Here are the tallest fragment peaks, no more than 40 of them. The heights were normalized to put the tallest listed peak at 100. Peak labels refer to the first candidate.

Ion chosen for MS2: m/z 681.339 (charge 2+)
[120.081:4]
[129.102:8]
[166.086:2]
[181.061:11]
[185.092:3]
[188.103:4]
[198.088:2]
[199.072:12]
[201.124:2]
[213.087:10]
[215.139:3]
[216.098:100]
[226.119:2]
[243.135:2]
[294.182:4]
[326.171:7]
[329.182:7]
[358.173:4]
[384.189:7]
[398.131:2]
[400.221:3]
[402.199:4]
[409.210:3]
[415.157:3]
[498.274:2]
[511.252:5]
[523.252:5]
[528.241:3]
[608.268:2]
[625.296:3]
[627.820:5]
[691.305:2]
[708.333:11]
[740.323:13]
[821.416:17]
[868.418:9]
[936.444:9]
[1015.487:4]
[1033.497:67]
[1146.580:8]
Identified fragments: 166.086 y1 +F | 294.182 y2 +K | 409.210 y3 +D | 523.252 y4 +N | 708.333 y6 +GQ | 821.416 y7 +L | 936.444 y8 +D | 1033.497 y9 +P | 1146.580 y10 +L | 216.098 b2 +SQ | 329.182 b3 +L | 691.305 y6-NH3 | 1015.487 y9-H2O | 198.088 b2-H2O | 199.072 b2-NH3 | 188.103 a2 | 185.092 int PD-CO | 213.087 int PD | 326.171 int LPD | 358.173 int NDK | 415.157 int GQND | 511.252 int PDLGQ | 625.296 int PDLGQN | 120.081 Imm-F
Peptide call: SQLPDLGQNDKF
Chance of being right: 0.99
Other candidates: n/a
PTMs: none; Elemental formula: C59H92N16O21; Calculated mass: 1360.6623 Da; Bonds covered: 9 of 11; Protein: Histidine--tRNA ligase (hars-1, P34183); Protein positions: 297-308; Protein's organism: Caenorhabditis elegans; Observed mass: 1360.663 Da; Termini: one end was not made by the enzyme; Stretches of unproven order: S1-Q2, G7-Q8

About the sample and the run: Origin (species): Caenorhabditis elegans. Recorded for this sample: strain: syp-4::ha(ie29); gfp::cosa-1(meIs8); genotype: HA-tagged SYP-4, GFP-tagged COSA-1; material: meiotic nuclei from germline; time: young adult (48 hours after L1); medium: peptone-enriched nematode growth medium with E. coli OP50; treatment: bait: anti-HA antibody (SYP-4::HA); extract: anti-HA immunoprecipitation, in-gel digestion. Proteins were proteolysed with chymotrypsin.